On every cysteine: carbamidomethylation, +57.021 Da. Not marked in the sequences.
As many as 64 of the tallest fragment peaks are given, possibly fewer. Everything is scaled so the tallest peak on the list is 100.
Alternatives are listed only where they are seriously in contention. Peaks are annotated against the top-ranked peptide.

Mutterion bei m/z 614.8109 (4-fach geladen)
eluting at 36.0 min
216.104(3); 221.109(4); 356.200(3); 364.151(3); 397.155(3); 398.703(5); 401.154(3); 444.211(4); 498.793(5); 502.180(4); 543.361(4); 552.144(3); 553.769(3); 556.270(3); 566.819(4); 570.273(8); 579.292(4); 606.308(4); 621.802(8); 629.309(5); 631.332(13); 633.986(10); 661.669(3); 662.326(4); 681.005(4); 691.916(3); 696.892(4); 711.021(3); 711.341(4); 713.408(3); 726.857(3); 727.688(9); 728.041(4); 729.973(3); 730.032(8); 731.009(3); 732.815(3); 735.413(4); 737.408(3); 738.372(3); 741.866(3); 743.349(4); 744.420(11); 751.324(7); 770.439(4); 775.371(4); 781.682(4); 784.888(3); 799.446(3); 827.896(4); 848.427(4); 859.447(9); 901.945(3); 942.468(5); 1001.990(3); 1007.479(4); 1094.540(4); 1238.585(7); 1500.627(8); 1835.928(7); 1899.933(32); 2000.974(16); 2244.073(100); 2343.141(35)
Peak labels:
631.332	y5
744.420	y6
859.447	y7
621.802	y10^2+
901.945	y15^2+
1899.933	y16
633.986	y16^3+
2000.974	y17
2244.073	y20
2343.141	y21
1835.928	y16-CH4SO
Peptide candidates:
* LVGGETPSPRYGHVM(ox)DIAAQRW	fairly confident, 90%
PTMs: oxidation on M15
Matched intensity: 53%
Bonds covered: 9 of 21
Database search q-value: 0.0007
Measured neutral mass: 2455.214 Da
Residues whose order the peaks leave open: G3-E5, S8-G12, H13-M15, A18-W22

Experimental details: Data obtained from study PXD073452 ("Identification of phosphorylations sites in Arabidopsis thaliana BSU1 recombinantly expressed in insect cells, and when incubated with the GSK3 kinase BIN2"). The sample material stems from Arabidopsis thaliana. Proteolysis: chymotrypsin.